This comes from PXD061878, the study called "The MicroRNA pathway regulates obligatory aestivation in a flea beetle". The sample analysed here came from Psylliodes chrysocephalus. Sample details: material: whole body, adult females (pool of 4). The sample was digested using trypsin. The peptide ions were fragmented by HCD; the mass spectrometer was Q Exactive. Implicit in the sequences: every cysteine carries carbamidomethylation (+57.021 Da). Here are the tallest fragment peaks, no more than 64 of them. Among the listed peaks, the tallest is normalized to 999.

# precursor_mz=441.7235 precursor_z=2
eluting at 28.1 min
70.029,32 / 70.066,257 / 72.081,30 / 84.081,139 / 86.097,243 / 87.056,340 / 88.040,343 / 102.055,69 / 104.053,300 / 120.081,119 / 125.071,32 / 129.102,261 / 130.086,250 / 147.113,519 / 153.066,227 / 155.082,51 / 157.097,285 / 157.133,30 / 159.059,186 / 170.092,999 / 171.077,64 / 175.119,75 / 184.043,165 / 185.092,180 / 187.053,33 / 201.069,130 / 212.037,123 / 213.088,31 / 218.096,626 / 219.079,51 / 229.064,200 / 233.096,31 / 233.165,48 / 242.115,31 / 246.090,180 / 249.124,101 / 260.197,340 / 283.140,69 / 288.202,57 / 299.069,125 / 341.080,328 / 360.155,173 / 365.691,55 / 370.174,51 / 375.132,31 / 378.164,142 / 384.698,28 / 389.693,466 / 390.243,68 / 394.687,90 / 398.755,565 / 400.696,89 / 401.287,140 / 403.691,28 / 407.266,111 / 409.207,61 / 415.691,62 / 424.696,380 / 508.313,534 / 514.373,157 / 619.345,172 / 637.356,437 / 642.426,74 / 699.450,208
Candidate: NMETFIK (prob. 0.99)
Modified residues: none
Formula: C39H63N9O12S
Theoretical neutral mass: 881.4317 Da
Precursor mass error: +0.9 ppm
Bonds covered: 6 of 6
Protein match: Proline dehydrogenase (PSYICH_LOCUS14308, A0A9P0D8L2)
Observed mass: 881.432 Da
Residues the ladder does not order: none
Matched peaks: {"84.08": "imm K-NH3", "86.10": "imm L/I", "87.06": "a1", "102.06": "imm E", "104.05": "imm M", "120.08": "imm F", "129.10": "y1-H2O", "130.09": "y1-NH3", "147.11": "y1", "218.10": "a2", "229.06": "b2-NH3", "246.09": "b2", "260.20": "y2", "360.16": "internal ETF-H2O", "375.13": "b3", "378.16": "internal ETF", "384.70": "y6++", "407.27": "y3", "508.31": "y4", "619.35": "y5-H2O", "637.36": "y5"}
Likely interfering peptide: SPGQILLR, 2+, precursor 442.27. Ions: y1 175.12, b2 185.09, b3 242.12, y2 288.20, b4 370.17, y3 401.29, y4 514.37, y5 642.43, y6 699.45